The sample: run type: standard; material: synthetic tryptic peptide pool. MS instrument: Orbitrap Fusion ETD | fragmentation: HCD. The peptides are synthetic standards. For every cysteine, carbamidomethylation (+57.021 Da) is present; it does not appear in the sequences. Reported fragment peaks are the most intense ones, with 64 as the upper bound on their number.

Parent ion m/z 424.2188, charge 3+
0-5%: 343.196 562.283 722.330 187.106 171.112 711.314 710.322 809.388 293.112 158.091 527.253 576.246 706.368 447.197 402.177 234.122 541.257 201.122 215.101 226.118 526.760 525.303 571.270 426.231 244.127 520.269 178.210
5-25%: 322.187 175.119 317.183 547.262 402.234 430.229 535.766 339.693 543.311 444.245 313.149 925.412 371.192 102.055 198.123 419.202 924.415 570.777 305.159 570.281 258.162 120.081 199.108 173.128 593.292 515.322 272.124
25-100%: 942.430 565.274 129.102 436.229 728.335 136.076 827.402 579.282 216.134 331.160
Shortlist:
  ISKDVYENFR, confident
Calculated monoisotopic mass: 1269.6354 Da
Explained intensity: 77%
Bond coverage: 9 of 9
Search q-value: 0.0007
Neutral mass: 1269.635 Da
Residues the ladder does not order: none
Assignments:
- E immonium, 102.06
- F immonium, 120.08
- Y immonium, 136.08
- y(1)-NH3+, 158.09
- a(2)+, 173.13
- y(1)+, 175.12
- int(DV-CO), 187.11
- int(SK-H2O), 198.12
- b(2)+, 201.12
- int(DV), 215.10
- int(SK), 216.13
- int(KD), 244.13
- int(YE), 293.11
- y(2)-NH3+, 305.16
- int(SKD-H2O), 313.15
- y(2)+, 322.19
- int(SKD), 331.16
- int(KDV), 343.20
- y(3)-NH3+, 419.20
- b(4)-H2O+, 426.23
- int(SKDV), 430.23
- y(3)+, 436.23
- b(4)+, 444.25
- a(5)+, 515.32
- b(5)-H2O+, 525.30
- y(8)-H2O++, 526.76
- y(8)-NH3++, 527.25
- y(8)++, 535.77
- b(5)+, 543.31
- y(4)-H2O+, 547.26
- y(4)+, 565.27
- y(9)-H2O++, 570.28
- y(9)-H2O++ 13C, 570.78
- y(9)-H2O++ 13C2, 571.27
- y(9)++, 579.28
- y(5)-H2O+, 710.32
- y(5)-NH3+, 711.31
- y(5)+, 728.34
- y(6)-H2O+, 809.39
- y(6)+, 827.40
- y(7)-H2O+, 924.42
- y(7)+, 942.43